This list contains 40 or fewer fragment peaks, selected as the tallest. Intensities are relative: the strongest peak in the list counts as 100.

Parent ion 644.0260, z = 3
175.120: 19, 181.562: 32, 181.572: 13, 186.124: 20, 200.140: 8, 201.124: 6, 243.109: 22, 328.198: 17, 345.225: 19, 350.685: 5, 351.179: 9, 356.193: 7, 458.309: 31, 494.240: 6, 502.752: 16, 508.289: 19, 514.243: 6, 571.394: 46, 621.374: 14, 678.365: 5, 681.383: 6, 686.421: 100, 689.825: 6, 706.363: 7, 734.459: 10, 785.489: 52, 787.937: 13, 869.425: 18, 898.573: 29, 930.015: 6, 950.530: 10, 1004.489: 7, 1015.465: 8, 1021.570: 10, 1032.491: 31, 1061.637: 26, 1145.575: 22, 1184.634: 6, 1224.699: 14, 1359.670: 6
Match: AGNIVNHYYLVDLLK[Acetyl]R
Confidence: very high, 99%
Modifications: acetylation on K15; Calculated mass: 1929.0472 Da; Precursor mass error: +4.6 ppm; Bonds covered: 13 of 15; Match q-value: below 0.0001; Species: Saccharomyces cerevisiae
Peak assignments: y1 175.120, y2 345.225, y3 458.309, y4 571.394, y5 686.421, y6 785.489, y7 898.573, y8 1061.637, y9 1224.699, y10²⁺ 681.383, y12²⁺ 787.937, y15²⁺ 930.015, b3 243.109, b4 356.193, b7 706.363, b8 869.425, b9 1032.491, b10 1145.575, b12 1359.670, y2-NH3 328.198, b9-NH3 1015.465, a7 678.365, a9 1004.489, int VNH 351.179, int VNHY 514.243

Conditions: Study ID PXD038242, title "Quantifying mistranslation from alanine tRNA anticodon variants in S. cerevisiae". The analysed material came from Saccharomyces cerevisiae. Sample details: material: cells; medium: medium lacking leucine and uracil. The protease here was trypsin. The measurements used Orbitrap Eclipse as the mass spectrometer and HCD for fragmentation.